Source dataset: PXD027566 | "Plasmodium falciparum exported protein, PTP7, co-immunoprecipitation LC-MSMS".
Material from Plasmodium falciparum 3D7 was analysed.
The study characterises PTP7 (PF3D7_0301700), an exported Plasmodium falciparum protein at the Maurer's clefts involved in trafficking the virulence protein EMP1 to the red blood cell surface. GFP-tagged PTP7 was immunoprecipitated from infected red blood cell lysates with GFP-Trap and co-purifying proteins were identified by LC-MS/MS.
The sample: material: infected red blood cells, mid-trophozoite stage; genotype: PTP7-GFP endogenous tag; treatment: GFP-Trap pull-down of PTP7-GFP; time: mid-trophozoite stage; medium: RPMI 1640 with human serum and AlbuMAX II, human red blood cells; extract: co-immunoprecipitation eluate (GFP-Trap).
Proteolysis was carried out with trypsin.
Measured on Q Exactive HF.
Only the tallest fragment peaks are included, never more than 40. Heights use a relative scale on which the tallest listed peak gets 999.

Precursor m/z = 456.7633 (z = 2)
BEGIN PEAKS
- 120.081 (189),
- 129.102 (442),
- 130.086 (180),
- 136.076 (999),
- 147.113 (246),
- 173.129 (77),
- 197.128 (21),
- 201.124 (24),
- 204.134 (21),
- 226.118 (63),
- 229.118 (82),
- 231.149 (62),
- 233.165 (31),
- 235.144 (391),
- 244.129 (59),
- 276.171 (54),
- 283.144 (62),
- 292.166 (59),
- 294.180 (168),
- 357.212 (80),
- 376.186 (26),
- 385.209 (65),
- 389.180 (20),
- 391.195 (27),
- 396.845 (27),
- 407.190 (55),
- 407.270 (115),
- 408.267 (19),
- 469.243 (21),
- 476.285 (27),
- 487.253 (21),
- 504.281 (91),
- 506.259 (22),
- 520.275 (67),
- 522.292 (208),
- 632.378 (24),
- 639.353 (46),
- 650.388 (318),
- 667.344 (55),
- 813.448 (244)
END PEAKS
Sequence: VYKDLFK (confidence 99%)
Chemical formula: C45H69N9O11; Theoretical neutral mass: 911.5117 Da; Precursor error: +0.4 ppm; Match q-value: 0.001; Taxon: Plasmodium falciparum; Observed mass: 911.512 Da; Order not shown by the fragments: none
Annotated peaks:
BEGIN PEAKS
- 120.081 (189) <immonium F>,
- 129.102 (442) <y1-18>,
- 130.086 (180) <y1-17>,
- 136.076 (999) <immonium Y>,
- 147.113 (246) <y1>,
- 173.129 (77) <?>,
- 197.128 (21) <?>,
- 201.124 (24) <int(DL-28)>,
- 204.134 (21) <?>,
- 226.118 (63) <?>,
- 229.118 (82) <int(DL)>,
- 231.149 (62) <?>,
- 233.165 (31) <?>,
- 235.144 (391) <a2>,
- 244.129 (59) <int(KD)>,
- 276.171 (54) <y2-18>,
- 283.144 (62) <?>,
- 292.166 (59) <int(YK)>,
- 294.180 (168) <y2>,
- 357.212 (80) <int(KDL)>,
- 376.186 (26) <int(DLF)>,
- 385.209 (65) <?>,
- 389.180 (20) <?>,
- 391.195 (27) <?>,
- 396.845 (27) <?>,
- 407.190 (55) <int(YKD)>,
- 407.270 (115) <y3>,
- 408.267 (19) <?>,
- 469.243 (21) <?>,
- 476.285 (27) <?>,
- 487.253 (21) <?>,
- 504.281 (91) <y4-18>,
- 506.259 (22) <b4>,
- 520.275 (67) <int(YKDL)>,
- 522.292 (208) <y4>,
- 632.378 (24) <y5-18>,
- 639.353 (46) <?>,
- 650.388 (318) <y5>,
- 667.344 (55) <?>,
- 813.448 (244) <y6>
END PEAKS